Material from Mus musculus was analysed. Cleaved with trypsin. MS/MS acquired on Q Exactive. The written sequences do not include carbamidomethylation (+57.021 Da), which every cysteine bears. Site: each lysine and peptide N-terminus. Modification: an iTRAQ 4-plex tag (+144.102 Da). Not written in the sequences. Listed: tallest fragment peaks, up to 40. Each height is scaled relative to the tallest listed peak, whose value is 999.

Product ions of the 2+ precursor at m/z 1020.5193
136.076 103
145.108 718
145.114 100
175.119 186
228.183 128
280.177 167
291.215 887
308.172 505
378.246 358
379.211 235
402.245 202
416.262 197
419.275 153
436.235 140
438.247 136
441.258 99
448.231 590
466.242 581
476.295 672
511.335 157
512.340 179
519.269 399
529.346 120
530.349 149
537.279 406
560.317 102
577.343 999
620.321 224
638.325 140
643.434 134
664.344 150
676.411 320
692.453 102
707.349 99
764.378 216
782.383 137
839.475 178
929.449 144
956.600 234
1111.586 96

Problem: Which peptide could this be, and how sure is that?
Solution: YASATSGFGTNYVTGQK
Probability: 99%

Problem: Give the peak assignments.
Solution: 577.343: y4, 291.215: y1, 145.108: intact tag, 476.295: y3, 448.231: b3-H2O, 466.242: b3, 308.172: b1, 537.279: b4, 519.269: b4-H2O, 676.411: y5, 379.211: b2, 620.321: b5-H2O, 402.245: y2-NH3, 839.475: y6, 280.177: a1, 419.275: y2, 929.449: b8, 638.325: b5, 782.383: b7, 438.247: a3, 136.076: imm Y, 560.317: y4-NH3, 707.349: b6-H2O, 1111.586: y9

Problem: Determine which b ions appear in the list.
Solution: b1, b2, b3, b4, b5, b7 and b8.

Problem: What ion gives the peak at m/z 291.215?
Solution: m/z 291.215 is labelled y1, which refers to the last residue (K), charge 1+.